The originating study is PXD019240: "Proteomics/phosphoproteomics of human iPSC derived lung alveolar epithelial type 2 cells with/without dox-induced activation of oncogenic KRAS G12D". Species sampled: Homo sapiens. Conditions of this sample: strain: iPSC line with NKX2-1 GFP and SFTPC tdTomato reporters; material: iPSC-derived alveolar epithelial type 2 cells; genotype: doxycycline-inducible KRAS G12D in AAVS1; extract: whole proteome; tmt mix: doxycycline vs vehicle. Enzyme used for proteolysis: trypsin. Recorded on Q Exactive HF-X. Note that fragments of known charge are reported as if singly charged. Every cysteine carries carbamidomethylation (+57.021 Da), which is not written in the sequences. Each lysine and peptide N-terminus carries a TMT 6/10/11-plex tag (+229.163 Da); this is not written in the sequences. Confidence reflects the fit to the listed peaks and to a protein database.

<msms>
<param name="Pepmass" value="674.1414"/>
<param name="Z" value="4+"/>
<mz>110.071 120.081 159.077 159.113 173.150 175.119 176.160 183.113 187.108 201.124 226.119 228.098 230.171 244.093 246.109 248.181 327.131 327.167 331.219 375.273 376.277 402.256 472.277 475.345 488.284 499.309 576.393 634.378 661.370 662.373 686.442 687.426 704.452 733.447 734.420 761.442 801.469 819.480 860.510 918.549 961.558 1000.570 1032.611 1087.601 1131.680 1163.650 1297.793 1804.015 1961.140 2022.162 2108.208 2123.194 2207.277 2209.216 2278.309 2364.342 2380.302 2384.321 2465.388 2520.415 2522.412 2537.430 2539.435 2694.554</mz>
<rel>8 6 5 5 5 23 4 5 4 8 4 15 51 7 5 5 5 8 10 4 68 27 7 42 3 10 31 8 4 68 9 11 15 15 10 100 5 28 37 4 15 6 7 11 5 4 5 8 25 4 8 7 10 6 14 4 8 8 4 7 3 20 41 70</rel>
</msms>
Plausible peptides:
1) TSAGKEVINKEDFVALER	good, 90%
PTMs: only the fixed ones
Formula: C111[13C]12H204N27[15N]3O36
Calculated mass: 2692.5368 Da
Intensity explained: 12%
Source protein: Ribonuclease H1 (RNASEH1, O60930)
Protein's organism: Homo sapiens
Fragment ions: F immonium (120.081) | y1 (175.119) | whole tag (230.171) | b1 (331.219) | y4 (488.284) | y6 (734.420) | b6 (1032.611) | b7 (1131.680)